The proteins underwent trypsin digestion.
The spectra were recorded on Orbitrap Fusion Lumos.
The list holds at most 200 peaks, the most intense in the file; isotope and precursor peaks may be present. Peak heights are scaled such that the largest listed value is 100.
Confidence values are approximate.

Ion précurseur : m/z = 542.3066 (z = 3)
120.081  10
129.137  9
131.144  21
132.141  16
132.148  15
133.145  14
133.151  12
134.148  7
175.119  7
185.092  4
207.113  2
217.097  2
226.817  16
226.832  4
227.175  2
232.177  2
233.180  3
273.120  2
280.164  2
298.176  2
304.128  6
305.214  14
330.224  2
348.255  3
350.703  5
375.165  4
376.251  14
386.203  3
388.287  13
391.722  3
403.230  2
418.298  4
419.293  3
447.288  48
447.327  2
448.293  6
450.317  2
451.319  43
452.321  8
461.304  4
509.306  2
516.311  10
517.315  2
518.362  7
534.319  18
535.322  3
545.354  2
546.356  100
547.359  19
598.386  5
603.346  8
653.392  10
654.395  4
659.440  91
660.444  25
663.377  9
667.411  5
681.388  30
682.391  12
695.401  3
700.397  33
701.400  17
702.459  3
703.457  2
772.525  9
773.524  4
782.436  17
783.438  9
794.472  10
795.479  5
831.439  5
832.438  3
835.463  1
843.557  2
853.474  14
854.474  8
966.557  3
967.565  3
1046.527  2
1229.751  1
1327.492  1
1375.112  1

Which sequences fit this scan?
- (tmtpro)-AASFIMPSIIDR (0.99)

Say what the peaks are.
120.081 = imm F, 129.137 = reporter ion, 131.144 = reporter ion, 132.141 = reporter ion, 132.148 = reporter ion, 133.145 = reporter ion, 133.151 = reporter ion, 134.148 = reporter ion, 175.119 = y1, 273.120 = y2-NH3, 280.164 = internal PSI-H2O, 298.176 = internal PSI, 305.214 = intact tag, 348.255 = a1, 350.703 = y6++, 376.251 = b1, 386.203 = y3-NH3, 403.230 = y3, 419.293 = a2, 447.288 = b2, 448.293 = b2 isotope, 516.311 = y4, 517.315 = y4 isotope, 534.319 = b3, 535.322 = b3 isotope, 603.346 = y5, 653.392 = a4, 654.395 = a4 isotope, 663.377 = b4-H2O, 681.388 = b4, 682.391 = b4 isotope, 700.397 = y6, 701.400 = y6 isotope, 794.472 = b5, 795.479 = b5 isotope, 831.439 = y7, 832.438 = y7 isotope

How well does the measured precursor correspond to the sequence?
The m/z calculates to 542.3066, so the error is 0.0 ppm.

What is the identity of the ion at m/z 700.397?
m/z 700.397 is due to y6, that is, the last 6 residues (PSIIDR), charge 1+.